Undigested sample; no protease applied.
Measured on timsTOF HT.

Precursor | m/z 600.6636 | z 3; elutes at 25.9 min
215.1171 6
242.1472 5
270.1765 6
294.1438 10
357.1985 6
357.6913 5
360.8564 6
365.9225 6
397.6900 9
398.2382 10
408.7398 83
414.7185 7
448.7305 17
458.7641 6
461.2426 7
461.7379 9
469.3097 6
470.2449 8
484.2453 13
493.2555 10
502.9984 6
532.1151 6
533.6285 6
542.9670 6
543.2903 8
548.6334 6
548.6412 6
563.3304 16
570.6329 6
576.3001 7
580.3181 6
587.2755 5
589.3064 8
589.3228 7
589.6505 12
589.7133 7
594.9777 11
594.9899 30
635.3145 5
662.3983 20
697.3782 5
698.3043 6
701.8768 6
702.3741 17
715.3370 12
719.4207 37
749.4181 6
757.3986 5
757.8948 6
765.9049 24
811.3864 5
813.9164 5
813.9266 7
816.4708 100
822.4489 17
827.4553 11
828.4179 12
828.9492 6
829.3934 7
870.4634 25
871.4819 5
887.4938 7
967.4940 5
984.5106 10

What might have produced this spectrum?
GVLQKETNNPGVRLFQ, 99%

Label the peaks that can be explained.
816.4708 y(7), 408.7398 y(7)^2, 719.4207 y(6), 594.9899 precursor-17^3, 870.4634 b(8), 765.9049 y(13)^2, 662.3983 y(5), 822.4489 y(14)^2, 563.3304 y(4), 484.2453 b(9)-17^2, 827.4553 b(15)^2, 294.1438 y(2), 398.2382 b(4), 984.5106 b(9), 813.9266 y(14)-17^2, 548.6334 y(14)^3, 469.3097 internal VLQK, 701.8768 y(12)^2, 757.8948 y(13)-17^2 M+1, 270.1765 b(3), 697.3782 b(13)^2, 967.4940 b(9)-17, 757.3986 y(13)-17^2